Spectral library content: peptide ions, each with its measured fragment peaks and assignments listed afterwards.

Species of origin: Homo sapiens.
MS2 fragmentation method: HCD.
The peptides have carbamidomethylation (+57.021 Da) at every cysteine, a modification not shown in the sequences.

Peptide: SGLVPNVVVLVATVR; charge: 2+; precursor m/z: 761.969
120.081(19);
136.076(5);
147.113(4);
171.113(3) [int. GL];
175.119(4) [y1];
183.149(7);
185.165(3);
187.144(4);
191.118(5);
197.128(2) [int. VP];
201.087(3);
201.124(3) [int. TV];
207.097(4);
211.144(8);
212.103(18) [int. PN];
213.124(6);
215.139(4);
219.112(6);
228.134(1);
230.150(4) [a3];
242.150(2);
246.127(2);
258.145(66) [b3];
260.196(2);
268.165(2);
272.172(2);
283.176(2);
302.148(4);
308.171(4);
311.171(19) [int. VPN];
312.196(6);
313.188(3) [int. NVV];
314.171(4);
329.218(9) [a4];
336.119(3);
357.213(8) [b4];
365.217(3);
382.244(3);
399.222(3);
410.240(11) [int. VPNV];
417.235(7);
446.271(5) [y4];
455.239(3);
509.306(5) [int. PNVVV];
528.314(2) [y5-NH3];
545.341(8) [y5];
583.339(2);
583.867(12) [y11^2];
622.388(4) [int. PNVVVL];
633.400(3) [y12^2];
658.425(12) [y6];
733.350(5);
757.492(24) [y7];
783.536(7);
856.561(26) [y8];
924.946(3);
955.633(9) [y9];
968.615(8);
981.488(3);
1069.674(7) [y10];
1105.524(7);
1144.530(2);
1166.725(100) [y11];
1307.592(2)
Probability: 99%